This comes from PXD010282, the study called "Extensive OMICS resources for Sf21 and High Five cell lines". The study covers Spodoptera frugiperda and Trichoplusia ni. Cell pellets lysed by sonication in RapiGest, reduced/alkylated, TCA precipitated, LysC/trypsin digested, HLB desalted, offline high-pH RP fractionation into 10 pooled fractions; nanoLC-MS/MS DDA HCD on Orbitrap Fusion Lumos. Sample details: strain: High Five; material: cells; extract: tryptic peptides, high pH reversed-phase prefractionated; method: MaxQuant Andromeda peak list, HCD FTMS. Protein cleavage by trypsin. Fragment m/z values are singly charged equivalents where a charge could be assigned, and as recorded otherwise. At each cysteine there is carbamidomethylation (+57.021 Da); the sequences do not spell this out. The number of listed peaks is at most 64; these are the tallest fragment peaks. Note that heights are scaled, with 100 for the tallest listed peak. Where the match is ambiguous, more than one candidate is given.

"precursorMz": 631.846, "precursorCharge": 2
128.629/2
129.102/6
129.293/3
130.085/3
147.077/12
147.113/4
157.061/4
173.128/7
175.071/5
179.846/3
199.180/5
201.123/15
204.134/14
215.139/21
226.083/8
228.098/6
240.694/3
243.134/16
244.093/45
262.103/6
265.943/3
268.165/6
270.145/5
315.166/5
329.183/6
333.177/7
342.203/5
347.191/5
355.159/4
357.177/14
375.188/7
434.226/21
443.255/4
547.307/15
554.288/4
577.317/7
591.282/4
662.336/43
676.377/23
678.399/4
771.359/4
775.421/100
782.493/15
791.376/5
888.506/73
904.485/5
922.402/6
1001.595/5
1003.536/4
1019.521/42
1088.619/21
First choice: SSSLLLDLTEGK - secure
Mods: none | Molecular formula: C54H95N13O21 | Monoisotopic mass: 1261.6765 Da | From protein: Mediator of RNA polymerase II transcription subunit 1 (LOC113498586, A0A7E5W2F2) | Location: 767-778 | Taxon: Trichoplusia ni | Measured neutral mass: 1261.677 Da
Peaks accounted for: y1-H2O = 129.102, y1-NH3 = 130.085, a2 = 147.077, y1 = 147.113, b2-H2O = 157.061, int(SL-CO) = 173.128, b2 = 175.071, int(SL) = 201.123, y2 = 204.134, int(LT) = 215.139, b3-H2O = 244.093, b3 = 262.103, y3-H2O = 315.166, y3 = 333.177, int(LLD) = 342.203, a4 = 347.191, b4-H2O = 357.177, b4 = 375.188, y4 = 434.226, y5 = 547.307, y6 = 662.336, y7 = 775.421, y8 = 888.506, y9 = 1001.595, y10 = 1088.619